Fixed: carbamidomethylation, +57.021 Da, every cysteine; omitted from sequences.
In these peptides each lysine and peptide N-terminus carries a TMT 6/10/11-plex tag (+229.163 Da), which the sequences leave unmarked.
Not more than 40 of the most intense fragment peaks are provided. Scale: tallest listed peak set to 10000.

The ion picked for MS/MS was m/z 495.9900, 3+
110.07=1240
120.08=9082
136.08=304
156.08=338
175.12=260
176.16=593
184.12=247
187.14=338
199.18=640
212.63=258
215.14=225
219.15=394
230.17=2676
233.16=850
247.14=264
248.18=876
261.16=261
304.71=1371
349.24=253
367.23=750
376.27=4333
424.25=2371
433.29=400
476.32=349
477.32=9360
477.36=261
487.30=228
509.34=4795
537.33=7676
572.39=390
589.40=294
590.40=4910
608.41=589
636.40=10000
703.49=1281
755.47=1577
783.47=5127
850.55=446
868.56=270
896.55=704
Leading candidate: HGIVFLITK - 99%
Modified residues: only the fixed ones
Precursor mass error: -0.2 ppm
Source protein: Clathrin heavy chain (NEMVEDRAFT_v1g163153, A7RVC0)
Taxon: Nematostella vectensis
Neutral mass: 1484.948 Da
Interpreted peaks:
b4: 636.40
y2: 477.32
imm(F): 120.08
b3: 537.33
b5: 783.47
y3: 590.40
a3: 509.34
y1: 376.27
cleaved tag: 230.17
b2: 424.25
a5: 755.47
y4: 703.49
imm(H): 110.07
FL-CO internal: 233.16
b1: 367.23
b6: 896.55
a4: 608.41
y5: 850.55
VF-CO internal: 219.15
y3-H2O: 572.39
IT-CO internal: 187.14
a6: 868.56
VF internal: 247.14
FL internal: 261.16
b2^2: 212.63
b1^2: 184.12
IT internal: 215.14

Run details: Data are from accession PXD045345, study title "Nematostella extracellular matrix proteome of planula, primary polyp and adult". The sample was obtained from Nematostella vectensis. Experimental condition: material: decellularized mesoglea (extracellular matrix). Protein cleavage by trypsin. Analysis was carried out on Q Exactive.